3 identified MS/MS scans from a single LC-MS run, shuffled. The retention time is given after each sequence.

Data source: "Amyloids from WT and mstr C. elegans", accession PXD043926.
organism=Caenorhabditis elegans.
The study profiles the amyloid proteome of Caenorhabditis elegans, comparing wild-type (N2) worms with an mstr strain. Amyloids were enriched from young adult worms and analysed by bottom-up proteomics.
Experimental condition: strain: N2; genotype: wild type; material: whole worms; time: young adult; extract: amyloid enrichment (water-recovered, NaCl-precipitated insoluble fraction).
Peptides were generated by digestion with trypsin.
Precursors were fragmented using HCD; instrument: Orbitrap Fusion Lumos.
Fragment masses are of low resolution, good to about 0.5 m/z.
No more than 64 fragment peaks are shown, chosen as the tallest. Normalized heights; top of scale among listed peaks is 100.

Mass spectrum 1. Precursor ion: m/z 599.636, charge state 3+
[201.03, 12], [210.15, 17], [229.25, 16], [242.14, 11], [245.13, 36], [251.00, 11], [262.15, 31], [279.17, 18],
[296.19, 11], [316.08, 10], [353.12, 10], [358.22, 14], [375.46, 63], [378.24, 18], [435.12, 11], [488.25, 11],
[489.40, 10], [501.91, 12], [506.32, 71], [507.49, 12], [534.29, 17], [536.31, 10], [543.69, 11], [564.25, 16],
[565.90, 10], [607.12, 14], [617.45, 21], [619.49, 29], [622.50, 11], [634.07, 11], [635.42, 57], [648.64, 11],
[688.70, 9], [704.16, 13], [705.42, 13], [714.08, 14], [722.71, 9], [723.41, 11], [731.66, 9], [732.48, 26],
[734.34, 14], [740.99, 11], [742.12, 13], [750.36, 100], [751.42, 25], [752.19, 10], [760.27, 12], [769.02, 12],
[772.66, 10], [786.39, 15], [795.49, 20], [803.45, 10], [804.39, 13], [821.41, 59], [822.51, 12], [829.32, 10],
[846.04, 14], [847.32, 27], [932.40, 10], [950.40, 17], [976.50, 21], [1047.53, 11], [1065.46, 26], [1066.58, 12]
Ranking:
1) IKMFVLDEADEMLSR	0.99
Labelled peaks: 262.15 y(2), 506.32 y(4), 635.42 y(5), 750.36 y(6), 821.41 y(7), 950.40 y(8), 1065.46 y(9), 242.14 b(2), 732.48 b(6), 976.50 b(8), 1047.53 b(9), 245.13 y(2)-NH3, 358.22 y(3)-NH3, 488.25 y(4)-H2O, 804.39 y(7)-NH3, 375.46 y(3) or y(6)²⁺, 507.49 y(4) M+1, 751.42 y(6) M+1, 822.51 y(7) M+1, 1066.58 y(9) M+1
tR = 38.8 min

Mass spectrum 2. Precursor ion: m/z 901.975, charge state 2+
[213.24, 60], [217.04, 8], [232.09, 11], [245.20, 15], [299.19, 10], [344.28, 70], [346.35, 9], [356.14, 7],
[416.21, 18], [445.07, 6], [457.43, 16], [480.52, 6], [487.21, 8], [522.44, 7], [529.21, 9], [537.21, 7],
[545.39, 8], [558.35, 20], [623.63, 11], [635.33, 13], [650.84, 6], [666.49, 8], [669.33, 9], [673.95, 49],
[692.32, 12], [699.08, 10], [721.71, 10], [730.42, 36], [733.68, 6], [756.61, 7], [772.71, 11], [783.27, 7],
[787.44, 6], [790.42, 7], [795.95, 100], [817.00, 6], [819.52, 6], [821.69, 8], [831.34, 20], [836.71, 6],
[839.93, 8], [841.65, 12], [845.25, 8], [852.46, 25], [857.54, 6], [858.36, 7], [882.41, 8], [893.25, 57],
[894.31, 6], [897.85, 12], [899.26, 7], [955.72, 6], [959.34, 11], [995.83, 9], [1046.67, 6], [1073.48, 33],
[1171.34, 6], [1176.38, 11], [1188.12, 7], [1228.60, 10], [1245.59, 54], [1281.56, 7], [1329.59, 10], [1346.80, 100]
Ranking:
1) VIMITGDNKNTAEAIGR	0.99
Labelled peaks: 232.09 y(2), 416.21 y(4), 545.39 y(5), 831.34 y(8), 959.34 y(9), 480.52 y(9)²⁺, 1073.48 y(10), 537.21 y(10)²⁺, 1245.59 y(12), 623.63 y(12)²⁺, 1346.80 y(13), 673.95 y(13)²⁺, 795.95 y(15)²⁺, 852.46 y(16)²⁺, 213.24 b(2), 344.28 b(3), 457.43 b(4), 558.35 b(5), 730.42 b(7), 1228.60 y(12)-NH3, 1329.59 y(13)-NH3, 893.25 parent-H2O²⁺
tR = 22.3 min

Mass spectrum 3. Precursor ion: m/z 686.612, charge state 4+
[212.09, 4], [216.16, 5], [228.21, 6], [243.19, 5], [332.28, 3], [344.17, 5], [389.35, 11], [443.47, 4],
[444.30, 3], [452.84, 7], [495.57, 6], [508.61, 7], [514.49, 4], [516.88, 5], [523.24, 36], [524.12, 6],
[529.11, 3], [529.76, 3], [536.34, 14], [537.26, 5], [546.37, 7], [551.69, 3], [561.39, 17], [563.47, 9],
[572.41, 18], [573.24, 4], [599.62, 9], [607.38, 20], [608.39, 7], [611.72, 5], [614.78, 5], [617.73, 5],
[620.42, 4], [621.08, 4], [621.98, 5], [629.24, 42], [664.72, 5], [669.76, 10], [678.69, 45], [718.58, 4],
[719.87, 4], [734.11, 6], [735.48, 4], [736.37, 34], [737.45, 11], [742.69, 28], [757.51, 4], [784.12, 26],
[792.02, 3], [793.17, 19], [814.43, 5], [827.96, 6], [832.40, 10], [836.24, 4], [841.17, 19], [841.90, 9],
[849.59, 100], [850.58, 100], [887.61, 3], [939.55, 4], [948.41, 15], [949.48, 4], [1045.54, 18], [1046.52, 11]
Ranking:
1) DGKKGGTLEEQIVQTNPVLEAFGNAK	0.99
Labelled peaks: 332.28 y(3), 389.35 y(4), 536.34 y(5), 607.38 y(6), 736.37 y(7), 849.59 y(8), 1045.54 y(10), 757.51 b(8), 572.41 b(11)²⁺, 629.24 b(12)²⁺, 678.69 b(13)²⁺, 742.69 b(14)²⁺, 793.17 b(15)²⁺, 599.62 b(17)³⁺, 832.40 y(8)-NH3, 784.12 b(15)-H2O²⁺, 841.17 b(16)-H2O²⁺, 523.24 y(10)²⁺ or b(15)-H2O³⁺, 948.41 y(9) or b(18)²⁺, 537.26 y(5) M+1, 608.39 y(6) M+1, 737.45 y(7) M+1, 1046.52 y(10) M+1
tR = 35.5 min